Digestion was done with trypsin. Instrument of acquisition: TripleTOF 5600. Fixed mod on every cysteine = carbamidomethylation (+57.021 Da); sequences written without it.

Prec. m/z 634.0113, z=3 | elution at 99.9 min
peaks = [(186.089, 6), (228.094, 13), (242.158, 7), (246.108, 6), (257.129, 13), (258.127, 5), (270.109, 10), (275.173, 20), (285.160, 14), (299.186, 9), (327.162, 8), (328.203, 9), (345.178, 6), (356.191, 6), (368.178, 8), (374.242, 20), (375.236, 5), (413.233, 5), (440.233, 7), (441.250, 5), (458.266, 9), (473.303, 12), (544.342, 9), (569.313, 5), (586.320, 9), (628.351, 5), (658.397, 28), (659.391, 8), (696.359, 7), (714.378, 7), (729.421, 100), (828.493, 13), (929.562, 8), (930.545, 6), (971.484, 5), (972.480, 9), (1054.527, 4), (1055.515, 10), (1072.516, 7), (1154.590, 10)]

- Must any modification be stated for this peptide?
  None to report.

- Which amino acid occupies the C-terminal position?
  Lysine, written K.

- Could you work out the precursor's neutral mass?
  1899.012 Da [(m/z − 1.00728) × 3].

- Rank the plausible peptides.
  * TGSVLQQAGETVANAVVGAK, 99%

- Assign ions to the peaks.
  729.421 = y8 | 658.397 = y7 | 374.242 = y4 | 275.173 = y3 | 228.094 = b3-H2O | 828.493 = y9 | 473.303 = y5 | 1055.515 = b11-NH3 | 1154.590 = b12-NH3 | 586.320 = b6 | 458.266 = b5 | 544.342 = y6 | 327.162 = b4-H2O | 714.378 = b7 | 1072.516 = b11 | 696.359 = b7-H2O | 356.191 = internal VANA | 246.108 = b3 | 345.178 = b4 | 186.089 = internal AN | 971.484 = b10 | 1054.527 = b11-H2O

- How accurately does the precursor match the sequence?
  m/z (calc) = 634.0093; error = +3.1 ppm.

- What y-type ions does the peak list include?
  y3, y4, y5, y6, y7, y8 and y9.